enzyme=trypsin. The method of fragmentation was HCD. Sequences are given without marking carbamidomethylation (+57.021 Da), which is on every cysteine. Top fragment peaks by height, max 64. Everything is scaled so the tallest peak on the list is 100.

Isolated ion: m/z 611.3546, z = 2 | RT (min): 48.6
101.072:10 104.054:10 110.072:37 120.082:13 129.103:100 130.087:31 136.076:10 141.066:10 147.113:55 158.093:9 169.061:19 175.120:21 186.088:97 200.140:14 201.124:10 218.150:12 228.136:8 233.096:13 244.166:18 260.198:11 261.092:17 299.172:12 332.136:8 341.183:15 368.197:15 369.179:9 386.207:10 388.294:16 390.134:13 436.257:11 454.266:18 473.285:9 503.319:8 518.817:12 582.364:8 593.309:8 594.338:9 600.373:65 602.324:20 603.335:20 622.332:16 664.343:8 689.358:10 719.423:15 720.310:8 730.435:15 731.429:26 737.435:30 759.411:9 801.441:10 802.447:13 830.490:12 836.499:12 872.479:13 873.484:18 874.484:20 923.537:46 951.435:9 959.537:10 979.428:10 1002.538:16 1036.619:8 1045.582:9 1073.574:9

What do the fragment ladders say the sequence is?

Precursor at m/z 611.3546 and 2+, hence neutral mass 1220.695 Da.

Here is the y series, read from the C-terminus and starting from water plus a proton (19.018):
y1 147.113: +128.095 = K
y2 260.198: +113.085 = L/I
y3 388.294: +128.096 = K
y4 503.319: +115.025 = D
y5 600.373: +97.054 = P
y6 737.435: +137.062 = H
y7 836.499: +99.064 = V
y8 923.537: +87.038 = S
y9 1036.619: +113.082 = L/I
From: last y ion; to: whole peptide (MH+); difference: 185.08 = maybe A + N, or G + Q; order not shown

b series read N-terminus first; origin at a proton (1.007):
b2 186.088: +185.081 = maybe A + N, or G + Q; order not shown
b3 299.172: +113.084 = L/I
b4 386.207: +87.035 = S
b6 622.332: +236.125 = maybe H + V; order not shown

Putting the steps together: <185.081>LSVHPDKLK. This is not a full sequence. Any L could be I.

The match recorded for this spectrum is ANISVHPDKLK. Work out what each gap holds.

The gap of 185.081 is AN, calculated 185.080.
The peptide's calculated mass is 1220.688 Da.

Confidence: 0.99
Fragment ions: 129.103 is y1-H2O | 186.088 is b2 | 600.373 is y5 | 147.113 is y1 | 923.537 is y8 | 110.072 is Imm-H | 130.087 is y1-NH3 | 737.435 is y6 | 169.061 is b2-NH3 | 454.266 is PDKL internal | 388.294 is y3 | 622.332 is b6 | 341.183 is PDK internal | 719.423 is y6-H2O | 368.197 is b4-H2O | 200.140 is NI-CO internal | 299.172 is b3 | 518.817 is y9^2+ | 836.499 is y7 | 260.198 is y2 | 201.124 is IS internal | 386.207 is b4 | 594.338 is a6 | 369.179 is b4-NH3 | 158.093 is a2 | 582.364 is y5-H2O | 228.136 is NI internal | 503.319 is y4 | 1036.619 is y9